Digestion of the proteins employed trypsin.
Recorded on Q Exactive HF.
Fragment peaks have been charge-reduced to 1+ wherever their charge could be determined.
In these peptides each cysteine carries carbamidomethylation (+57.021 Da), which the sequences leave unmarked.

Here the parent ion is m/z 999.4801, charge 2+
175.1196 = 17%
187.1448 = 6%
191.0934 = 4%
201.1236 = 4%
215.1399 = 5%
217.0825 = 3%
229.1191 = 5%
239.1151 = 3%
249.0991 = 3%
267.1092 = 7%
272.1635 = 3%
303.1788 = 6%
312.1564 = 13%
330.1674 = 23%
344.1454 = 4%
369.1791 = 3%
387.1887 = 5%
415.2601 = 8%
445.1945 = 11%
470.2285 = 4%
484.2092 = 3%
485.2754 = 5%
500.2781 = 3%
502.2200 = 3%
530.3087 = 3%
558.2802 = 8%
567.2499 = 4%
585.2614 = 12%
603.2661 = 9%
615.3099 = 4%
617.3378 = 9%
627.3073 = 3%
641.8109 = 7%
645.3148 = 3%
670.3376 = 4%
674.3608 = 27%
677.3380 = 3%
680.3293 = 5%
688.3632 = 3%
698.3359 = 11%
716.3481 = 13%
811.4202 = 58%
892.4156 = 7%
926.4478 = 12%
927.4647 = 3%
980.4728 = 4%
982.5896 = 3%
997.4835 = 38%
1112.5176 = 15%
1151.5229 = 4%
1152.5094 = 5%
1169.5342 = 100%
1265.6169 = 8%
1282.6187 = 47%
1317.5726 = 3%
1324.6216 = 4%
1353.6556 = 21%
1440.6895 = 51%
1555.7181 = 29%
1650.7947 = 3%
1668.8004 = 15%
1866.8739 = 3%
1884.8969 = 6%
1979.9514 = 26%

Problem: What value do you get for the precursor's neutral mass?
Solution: Neutral mass = 2 × (m/z − 1.00728) = 1996.946 Da.

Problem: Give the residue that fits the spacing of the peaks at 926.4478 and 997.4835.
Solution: Delta = 71.0357; match: alanine (A) (residue mass 71.0371).

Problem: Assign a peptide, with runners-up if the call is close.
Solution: LTDLDSAIGDADHGSNLQR [0.99]

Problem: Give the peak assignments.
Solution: 175.1196 y1+; 303.1788 y2+; 530.3087 y4+; 617.3378 y5+; 674.3608 y6+; 811.4202 y7+; 926.4478 y8+; 997.4835 y9+; 1112.5176 y10+; 1169.5342 y11+; 1282.6187 y12+; 641.8109 y12++; 1353.6556 y13+; 677.3380 y13++; 1440.6895 y14+; 1555.7181 y15+; 1668.8004 y16+; 892.4156 y17++; 215.1399 b2+; 330.1674 b3+; 558.2802 b5+; 645.3148 b6+; 716.3481 b7+; 1151.5229 y11-H2O+; 1152.5094 y11-NH3+; 1650.7947 y16-H2O+; 1866.8739 y18-H2O+; 312.1564 b3-H2O+; 627.3073 b6-H2O+; 698.3359 b7-H2O+; 187.1448 a2+; 201.1236 DL-CO internal; 217.0825 TD internal; 229.1191 DL internal; 272.1635 SAI internal; 344.1454 DLD internal; 387.1887 LDSA internal; 445.1945 TDLD internal

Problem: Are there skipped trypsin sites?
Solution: No missed cleavages.

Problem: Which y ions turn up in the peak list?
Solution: y1, y2, y4, y5, y6, y7, y8, y9, y10, y11, y12, y13, y14, y15, y16 and y17.

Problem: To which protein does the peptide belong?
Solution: PTS-dependent dihydroxyacetone kinase, ADP-binding subunit DhaL (dhaL, A0ABY3ZG24), residues 29 to 47.